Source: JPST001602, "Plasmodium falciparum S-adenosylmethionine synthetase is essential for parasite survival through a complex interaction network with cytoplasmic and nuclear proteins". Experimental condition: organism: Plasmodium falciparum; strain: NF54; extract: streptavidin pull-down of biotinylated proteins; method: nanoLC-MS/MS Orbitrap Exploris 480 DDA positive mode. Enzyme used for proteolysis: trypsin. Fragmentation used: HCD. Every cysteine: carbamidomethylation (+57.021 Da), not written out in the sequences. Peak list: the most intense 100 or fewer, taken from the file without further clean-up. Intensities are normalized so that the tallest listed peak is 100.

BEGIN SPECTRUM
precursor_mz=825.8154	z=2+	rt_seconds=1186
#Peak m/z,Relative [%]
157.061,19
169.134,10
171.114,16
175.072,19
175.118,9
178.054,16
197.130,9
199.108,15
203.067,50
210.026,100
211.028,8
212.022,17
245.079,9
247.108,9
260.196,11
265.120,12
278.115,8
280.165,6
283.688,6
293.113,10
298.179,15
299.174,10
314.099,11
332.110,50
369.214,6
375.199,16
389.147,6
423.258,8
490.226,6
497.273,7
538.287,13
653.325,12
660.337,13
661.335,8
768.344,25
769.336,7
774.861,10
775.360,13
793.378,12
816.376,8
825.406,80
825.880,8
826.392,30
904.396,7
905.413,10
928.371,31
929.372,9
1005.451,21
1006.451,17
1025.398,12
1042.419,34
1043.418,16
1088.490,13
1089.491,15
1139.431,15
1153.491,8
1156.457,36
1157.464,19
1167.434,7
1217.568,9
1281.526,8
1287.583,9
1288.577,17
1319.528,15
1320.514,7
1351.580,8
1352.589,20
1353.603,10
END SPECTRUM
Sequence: SDEYNNCDDDYIK
Estimated confidence: 0.99
Chemical formula: C67H95N17O30S | Precursor mass error: +0.7 ppm | Bond coverage: 10 of 12 | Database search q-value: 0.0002 | Neutral mass: 1649.616 Da
Ion assignments: 175.072 a2; 203.067 b2; 260.196 y2; 314.099 b3-H2O; 332.110 b3; 423.258 y3; 538.287 y4; 653.325 y5; 768.344 y6; 928.371 y7; 929.372 y7 13C; 1025.398 y8-NH3; 1042.419 y8; 1043.418 y8 13C; 1139.431 y9-NH3; 1156.457 y9; 1157.464 y9 13C; 1319.528 y10